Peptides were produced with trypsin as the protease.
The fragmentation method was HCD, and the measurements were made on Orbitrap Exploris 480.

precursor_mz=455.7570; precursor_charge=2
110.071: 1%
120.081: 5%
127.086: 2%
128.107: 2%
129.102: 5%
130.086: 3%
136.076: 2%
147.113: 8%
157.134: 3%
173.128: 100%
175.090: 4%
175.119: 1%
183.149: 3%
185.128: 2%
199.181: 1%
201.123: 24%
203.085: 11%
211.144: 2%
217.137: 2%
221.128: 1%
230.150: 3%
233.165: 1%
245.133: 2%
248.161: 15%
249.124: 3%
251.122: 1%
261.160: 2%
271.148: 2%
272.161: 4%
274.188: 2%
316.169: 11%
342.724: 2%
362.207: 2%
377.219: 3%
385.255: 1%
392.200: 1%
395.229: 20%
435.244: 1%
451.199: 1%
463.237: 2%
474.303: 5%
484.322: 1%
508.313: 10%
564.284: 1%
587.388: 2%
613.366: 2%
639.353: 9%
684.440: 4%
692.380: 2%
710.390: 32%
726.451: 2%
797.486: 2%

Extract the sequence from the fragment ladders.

Precursor m/z 455.7570 at 2+ works out to 909.499 Da neutral mass.

Take water plus a proton (19.018) as the start and read the y series from the C-terminus:
y1 147.113: +128.095 = K
y2 248.161: +101.048 = T
y3 395.229: +147.068 = F
y4 508.313: +113.084 = L/I
y5 639.353: +131.040 = M
y6 710.390: +71.037 = A
The last y ion falls 200.12 short of MH+, which corresponds to a gap that fits L/I + S, or T + V (order open)

b ladder as read from the N-terminus, with a proton (1.007) as the base:
b2 201.123: +200.116 = a gap that fits L/I + S, or T + V (order open)
b3 272.161: +71.038 = A

Reading, N- to C-terminus: <200.116>AMLFTK (unresolved stretches are given as masses). Mass does not tell L from I, so L stands for either.

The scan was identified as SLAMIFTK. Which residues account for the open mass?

200.116: SL, 200.116 by calculation
Calculated mass 909.499 Da; observed 909.499 Da.

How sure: firm
Interpreted peaks: y1 +K = 147.11 | y2 +T = 248.16 | y3 +F = 395.23 | y4 +I = 508.31 | y5 +M = 639.35 | y6 +A = 710.39 | b2 +SL = 201.12 | b3 +A = 272.16 | y1-H2O = 129.10 | y1-NH3 = 130.09 | y2-H2O = 230.15 | y3-H2O = 377.22 | y6-H2O = 692.38 | a2 = 173.13 | int. LA-CO = 157.13 | int. AM-CO = 175.09 | int. LA = 185.13 | int. AM = 203.09 | int. MI-CO = 217.14 | int. FT-CO = 221.13 | int. IF-CO = 233.17 | int. MI = 245.13 | int. FT = 249.12 | int. IF = 261.16 | int. LAM = 316.17 | int. IFT = 362.21 | int. MIF = 392.20 | int. AMIF = 463.24 | Imm-F = 120.08